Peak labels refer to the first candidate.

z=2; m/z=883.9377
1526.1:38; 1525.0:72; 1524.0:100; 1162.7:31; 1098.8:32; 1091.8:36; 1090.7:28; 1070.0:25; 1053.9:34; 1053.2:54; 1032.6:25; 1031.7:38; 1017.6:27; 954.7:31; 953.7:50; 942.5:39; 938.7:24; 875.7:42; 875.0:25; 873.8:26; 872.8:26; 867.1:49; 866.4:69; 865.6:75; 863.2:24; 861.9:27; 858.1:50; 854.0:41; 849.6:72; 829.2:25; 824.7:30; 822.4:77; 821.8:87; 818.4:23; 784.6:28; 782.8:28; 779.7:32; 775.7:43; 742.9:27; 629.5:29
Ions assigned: 629.5 y6; 742.9 y7; 824.7 b7; 938.7 b8; 1090.7 y10; 1524.0 b14; 1525.0 b14 isotope
Best hit: DYVEAVM[Oxidation]NSLSANIPK (confidence 90%)
Chemical formula: C76H123N19O27S | Calculated monoisotopic mass: 1765.8557 Da | Order taken from the database: D1-V6, S11-I14, P15-K16

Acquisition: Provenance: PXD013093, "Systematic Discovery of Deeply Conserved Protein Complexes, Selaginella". Biological source: Selaginella moellendorffii. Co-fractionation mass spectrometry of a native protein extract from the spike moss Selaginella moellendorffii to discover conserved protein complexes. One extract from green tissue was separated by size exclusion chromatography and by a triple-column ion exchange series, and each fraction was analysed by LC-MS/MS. The digesting enzyme was trypsin. Acquired on Orbitrap Fusion Lumos. Low-resolution MS/MS; allow 0.5 m/z on fragment masses.